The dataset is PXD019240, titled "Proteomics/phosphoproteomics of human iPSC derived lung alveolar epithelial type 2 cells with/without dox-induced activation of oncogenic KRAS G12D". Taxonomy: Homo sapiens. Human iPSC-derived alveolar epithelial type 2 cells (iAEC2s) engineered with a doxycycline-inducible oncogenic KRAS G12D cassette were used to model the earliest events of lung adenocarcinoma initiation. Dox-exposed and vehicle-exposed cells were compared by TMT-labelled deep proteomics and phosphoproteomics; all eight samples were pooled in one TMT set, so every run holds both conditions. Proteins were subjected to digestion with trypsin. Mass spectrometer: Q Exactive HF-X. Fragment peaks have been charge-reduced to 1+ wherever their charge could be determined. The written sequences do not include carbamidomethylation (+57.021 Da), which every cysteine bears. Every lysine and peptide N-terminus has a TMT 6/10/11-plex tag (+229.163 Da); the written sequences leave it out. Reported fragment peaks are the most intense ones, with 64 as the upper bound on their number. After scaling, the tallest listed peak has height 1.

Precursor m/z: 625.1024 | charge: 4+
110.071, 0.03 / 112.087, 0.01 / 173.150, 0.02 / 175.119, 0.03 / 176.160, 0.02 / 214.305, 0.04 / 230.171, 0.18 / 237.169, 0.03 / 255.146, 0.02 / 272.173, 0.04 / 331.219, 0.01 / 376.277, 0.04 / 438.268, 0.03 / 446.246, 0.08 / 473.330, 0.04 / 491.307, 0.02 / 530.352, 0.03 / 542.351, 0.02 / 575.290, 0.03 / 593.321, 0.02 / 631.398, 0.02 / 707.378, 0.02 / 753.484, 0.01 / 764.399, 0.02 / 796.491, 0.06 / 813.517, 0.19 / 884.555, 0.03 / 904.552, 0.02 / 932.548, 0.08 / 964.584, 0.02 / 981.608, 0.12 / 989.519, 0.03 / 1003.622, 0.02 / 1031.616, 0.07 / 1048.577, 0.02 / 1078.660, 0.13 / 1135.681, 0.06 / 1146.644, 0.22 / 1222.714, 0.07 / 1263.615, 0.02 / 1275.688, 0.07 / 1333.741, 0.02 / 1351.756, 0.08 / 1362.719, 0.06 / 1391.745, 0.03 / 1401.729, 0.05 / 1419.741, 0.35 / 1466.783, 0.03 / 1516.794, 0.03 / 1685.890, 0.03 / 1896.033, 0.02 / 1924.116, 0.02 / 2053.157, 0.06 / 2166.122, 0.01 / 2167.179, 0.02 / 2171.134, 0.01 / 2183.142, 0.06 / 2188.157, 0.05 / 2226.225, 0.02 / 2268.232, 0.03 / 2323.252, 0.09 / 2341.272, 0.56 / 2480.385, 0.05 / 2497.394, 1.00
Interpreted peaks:
* 175.12 = y1 +R
* 272.17 = y2 +P
* 813.52 = y5 +PSK
* 884.56 = y6 +A
* 981.61 = y7 +P
* 491.31 = y7(2+)
* 1078.66 = y8 +P
* 1135.68 = y9 +G
* 1222.71 = y10 +S
* 1351.76 = y11 +E
* 1466.78 = y12 +D
* 2167.18 = y16
* 331.22 = b1 +T
* 446.25 = b2 +D
* 575.29 = b3 +E
* 932.55 = b4 +K
* 1031.62 = b5 +V
* 1146.64 = b6 +D
* 1275.69 = b7 +E
* 1362.72 = b8 +S
* 1419.74 = b9 +G
* 1516.79 = b10 +P
* 2226.23 = b15
* 255.15 = y2-NH3
* 796.49 = y5-NH3
* 964.58 = y7-NH3
* 1333.74 = y11-H2O
* 1401.73 = b9-H2O
* 904.55 = a4
* 1003.62 = a5
* 1391.75 = a9
* 2497.39 = precursor
* 542.35 = internal PSK
* 112.09 = immonium R-NH3
* 230.17 = tag ion
Peptide matches: {"TDEKVDESGPPAPSKPR": "99%"}
Chemical formula: C100[13C]12H184N25[15N]3O35 | Theoretical neutral mass: 2496.3793 Da | Precursor mass error: +0.5 ppm | Bond coverage: 14 of 16 | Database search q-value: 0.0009 | Protein: Sister chromatid cohesion protein PDS5 homolog A (PDS5A, Q29RF7) | Residues: 1253-1269 | Species: Homo sapiens